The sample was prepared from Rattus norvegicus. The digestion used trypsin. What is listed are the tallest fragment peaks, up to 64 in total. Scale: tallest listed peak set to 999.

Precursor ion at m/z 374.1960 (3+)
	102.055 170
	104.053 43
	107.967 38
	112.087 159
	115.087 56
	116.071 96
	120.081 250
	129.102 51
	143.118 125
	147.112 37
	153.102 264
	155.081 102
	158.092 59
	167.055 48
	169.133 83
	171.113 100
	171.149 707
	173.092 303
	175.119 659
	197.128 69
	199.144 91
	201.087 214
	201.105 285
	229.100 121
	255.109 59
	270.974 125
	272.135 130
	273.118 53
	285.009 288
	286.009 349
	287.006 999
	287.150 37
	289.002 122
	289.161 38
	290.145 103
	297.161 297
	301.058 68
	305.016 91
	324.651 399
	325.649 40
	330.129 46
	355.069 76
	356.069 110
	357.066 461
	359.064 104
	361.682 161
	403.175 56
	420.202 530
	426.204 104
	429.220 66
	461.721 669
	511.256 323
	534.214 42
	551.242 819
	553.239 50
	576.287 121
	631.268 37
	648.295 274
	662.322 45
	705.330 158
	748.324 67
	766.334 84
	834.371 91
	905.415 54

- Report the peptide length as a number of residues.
  9 residues long.

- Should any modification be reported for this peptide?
  Nope.

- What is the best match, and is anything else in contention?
  VVAEEFRDR
Confidence in the match: 0.99

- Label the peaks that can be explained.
    171.149 a2
  461.721 y7^2
  175.119 y1
  511.256 y8^2
  297.161 y4^2
  120.081 imm(F)
  102.055 imm(E)
  361.682 y5^2
  112.087 imm(R-NH3)
  705.330 y5-NH3
  272.135 y2-H2O
  576.287 y4-NH3
  426.204 y6^2
  290.145 y2
  199.144 b2
  834.371 y6-NH3
  429.220 y3-NH3
  158.092 y1-NH3
  905.415 y7-NH3
  273.118 y2-NH3
  330.129 int(AEE)